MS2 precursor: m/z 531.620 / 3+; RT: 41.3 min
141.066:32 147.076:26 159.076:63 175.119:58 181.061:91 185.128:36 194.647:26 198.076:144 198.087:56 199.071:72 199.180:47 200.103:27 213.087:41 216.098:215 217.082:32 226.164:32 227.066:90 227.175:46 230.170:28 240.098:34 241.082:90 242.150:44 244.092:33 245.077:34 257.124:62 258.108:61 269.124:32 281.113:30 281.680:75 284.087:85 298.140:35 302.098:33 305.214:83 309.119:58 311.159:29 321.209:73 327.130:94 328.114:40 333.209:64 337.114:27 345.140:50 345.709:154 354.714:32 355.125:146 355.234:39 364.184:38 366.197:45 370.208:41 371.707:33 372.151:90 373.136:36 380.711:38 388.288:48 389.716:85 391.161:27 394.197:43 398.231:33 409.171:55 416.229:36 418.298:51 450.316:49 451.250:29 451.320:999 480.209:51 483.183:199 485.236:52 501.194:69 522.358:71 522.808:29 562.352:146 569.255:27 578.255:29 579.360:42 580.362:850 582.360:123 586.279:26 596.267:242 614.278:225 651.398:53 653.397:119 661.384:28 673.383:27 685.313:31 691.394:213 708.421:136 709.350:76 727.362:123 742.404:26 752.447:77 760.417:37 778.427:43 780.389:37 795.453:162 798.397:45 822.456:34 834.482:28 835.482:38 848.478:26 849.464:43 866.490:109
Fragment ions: 451.320 y1+; 580.362 y2+; 596.267 b6-H2O+; 614.278 b6+; 216.098 SQ internal; 691.394 y3-NH3+; 483.183 b5-H2O+; 795.453 y4+; 345.709 y3-H2O++; 562.352 y2-H2O+; 355.125 b4-H2O+; 708.421 y3+; 727.362 b7+; 866.490 y5+; 227.066 b2-H2O+; 372.151 DGAQ internal; 284.087 b3-H2O+; 389.716 y4-NH3++; 305.214 intact tag; 709.350 b7-H2O+; 281.680 y2-H2O++; 501.194 b5+; 159.076 AS internal; 257.124 GAQ internal; 258.108 QE internal; 198.087 SQ-H2O internal; 345.140 a4+; 199.180 LL-CO internal; 227.175 LL internal; 798.397 b8+; 242.150 QL internal; 778.427 y4-NH3+; 849.464 y5-NH3+; 370.208 GAQL internal; 355.234 QLL internal; 780.389 b8-H2O+; 185.128 LA internal; 373.136 b4+; 245.077 b2+; 240.098 QE-H2O internal; 302.098 b3+; 398.231 y4++; 244.092 DGA internal; 217.082 a2+; 226.164 y1++; 354.714 y3++; 141.066 AS-H2O internal; 200.103 AQ internal; 848.478 y5-H2O+; 586.279 a6+
Call: EDGAQLLASQEK(tmtpro)
Probability: 0.99
Other candidates: none in contention
Molecular formula: C61[13C]7H114N16[15N]2O25
Theoretical neutral mass: 1591.8378 Da
Cleavages seen: 10 of 11
Species: Mus musculus
Order taken from the database: E1-D2

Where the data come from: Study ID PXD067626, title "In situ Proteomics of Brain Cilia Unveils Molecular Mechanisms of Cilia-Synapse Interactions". Sample species: Mus musculus. Protease: trypsin. MS2 fragmentation method: HCD.